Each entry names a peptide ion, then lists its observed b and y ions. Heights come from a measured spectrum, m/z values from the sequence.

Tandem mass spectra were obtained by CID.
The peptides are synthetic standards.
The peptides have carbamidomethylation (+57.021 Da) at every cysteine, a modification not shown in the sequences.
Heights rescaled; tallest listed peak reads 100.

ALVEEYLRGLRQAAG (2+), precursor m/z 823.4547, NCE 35
284.197	3	b3
346.172	2	y4
413.239	3	b4
414.744	2	y8^2+
471.286	5	y9^2+
487.769	3	b8^2+
502.273	14	y5
542.282	7	b5
552.817	69	y10^2+
572.822	3	b10^2+
615.357	9	y6
617.339	100	y11^2+
650.872	68	b11^2+
672.379	71	y7
681.860	9	y12^2+
705.345	11	b6
714.902	18	b12^2+
731.394	15	y13^2+
750.420	20	b13^2+
785.939	47	b14^2+
787.936	9	y14^2+
828.480	1	y8
941.564	7	y9
974.531	38	b8
1031.552	9	b9
1104.627	2	y10
1144.636	24	b10
1233.670	1	y11
1300.737	4	b11
1362.712	2	y12

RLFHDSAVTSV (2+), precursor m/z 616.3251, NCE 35
205.118	7	y2
270.192	7	b2
306.166	22	y3
335.177	1	b5^2+
378.693	9	b6^2+
405.234	28	y4
414.212	53	b7^2+
417.261	7	b3
463.746	99	b8^2+
476.271	3	y5
514.270	85	b9^2+
554.320	15	b4
557.786	57	b10^2+
563.304	4	y6
669.347	19	b5
678.330	3	y7
756.379	7	b6
815.389	6	y8
827.416	29	b7
926.484	100	b8
962.458	1	y9
1027.532	12	b9

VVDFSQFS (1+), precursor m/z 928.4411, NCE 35
314.171	2	b3
381.177	2	y3
461.239	5	b4
468.209	4	y4
548.271	6	b5
615.277	5	y5
676.330	38	b6
730.304	6	y6
823.398	100	b7

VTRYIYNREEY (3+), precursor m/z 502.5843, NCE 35
182.081	13	y1
201.123	2	b2
311.124	1	y2
317.190	8	b5^2+
355.659	4	y5^2+
357.224	2	b3
398.721	11	b6^2+
437.190	19	y6^2+
440.166	3	y3
455.743	3	b7^2+
493.733	17	y7^2+
520.288	4	b4
533.793	8	b8^2+
575.264	3	y8^2+
596.267	7	y4
598.315	12	b9^2+
633.372	21	b5
653.315	23	y9^2+
662.836	100	b10^2+
703.839	33	y10^2+
710.310	29	y5
796.435	3	b6
873.374	17	y6

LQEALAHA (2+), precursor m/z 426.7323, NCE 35
227.114	4	y2
242.150	45	b2
298.151	7	y3
370.190	10	y7^2+
371.193	10	b3
382.208	19	b7^2+
411.235	7	y4
442.230	3	b4
482.272	17	y5
555.314	2	b5
611.315	100	y6
626.351	1	b6
739.373	2	y7

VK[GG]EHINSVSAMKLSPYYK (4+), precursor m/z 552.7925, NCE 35
285.650	4	y4^2+
300.173	5	y7^3+
304.661	7	b4^2+
308.163	1	b7^3+
310.176	8	y2
329.166	2	y5^2+
341.186	1	b8^3+
342.214	5	b2
343.853	2	y8^3+
361.203	12	b5^2+
367.532	2	y9^3+
370.196	2	b9^3+
385.708	4	y6^2+
396.542	3	y10^3+
418.225	19	b6^2+
429.565	2	y11^3+
437.556	2	b11^3+
449.755	11	y7^2+
458.576	3	y12^3+
461.741	15	b7^2+
471.256	5	b3
473.239	8	y3
480.254	6	b12^3+
496.590	10	y13^3+
511.275	11	b8^2+
515.276	20	y8^2+
517.949	13	b13^3+
534.285	66	y14^3+
546.959	10	b14^3+
570.292	27	y4
579.310	6	b15^3+
579.971	11	y15^3+
590.309	25	b10^2+
594.310	42	y10^2+
608.315	47	b4
622.985	35	y16^3+
643.844	10	y11^2+
655.830	17	b11^2+
657.324	43	y5
687.360	40	y12^2+
688.019	30	b17^3+
703.698	65	y17^3+
719.877	9	b12^2+
721.399	11	b5
744.382	100	y13^2+
770.408	39	y6
776.419	3	b13^2+
800.924	14	y14^2+
819.935	4	b14^2+
835.442	2	b6
868.462	1	b15^2+
869.453	6	y15^2+
898.503	7	y7
922.474	4	b7
933.975	2	y16^2+
949.993	12	b16^2+
1021.543	1	b8
1029.544	1	y8
1179.612	3	b10
1187.613	1	y10
1310.652	2	b11

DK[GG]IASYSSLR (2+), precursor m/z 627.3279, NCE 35
288.203	2	y2
313.169	3	y5^2+
356.685	3	y6^2+
358.172	25	b2
375.235	7	y3
462.267	20	y4
471.256	55	b3
542.293	23	b4
569.814	52	y9^2+
712.362	49	y6
783.400	100	y7
792.389	9	b6
879.421	5	b7
896.484	71	y8
966.453	1	b8
1079.537	5	b9

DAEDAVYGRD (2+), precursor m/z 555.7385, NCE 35
187.071	5	b2
290.146	4	y2
316.114	8	b3
347.167	45	y3
431.141	9	b4
462.707	12	y8^2+
489.220	51	b9^2+
498.225	4	y9^2+
502.178	28	b5
510.231	100	y4
601.246	62	b6
609.299	35	y5
680.336	13	y6
764.310	33	b7
795.363	21	y7
821.331	4	b8
924.406	7	y8
977.432	7	b9

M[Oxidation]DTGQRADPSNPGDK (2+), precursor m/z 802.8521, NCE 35
262.140	2	y2
319.161	1	y3
416.214	20	y4
617.289	2	y6
672.286	37	b13^2+
705.298	2	b6
714.342	100	y7
729.799	6	b14^2+
776.336	6	b7
829.369	3	y8
891.362	96	b8
900.406	2	y9
1075.447	3	b10
1189.490	19	b11
1458.591	5	b14

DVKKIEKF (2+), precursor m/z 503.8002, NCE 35
166.086	5	y1
215.103	3	b2
294.181	6	y2
396.753	25	y6^2+
421.261	100	b7^2+
423.224	4	y3
446.287	58	y7^2+
471.293	31	b4
536.308	6	y4
584.377	5	b5
664.403	18	y5
713.419	11	b6
792.498	12	y6
841.514	3	b7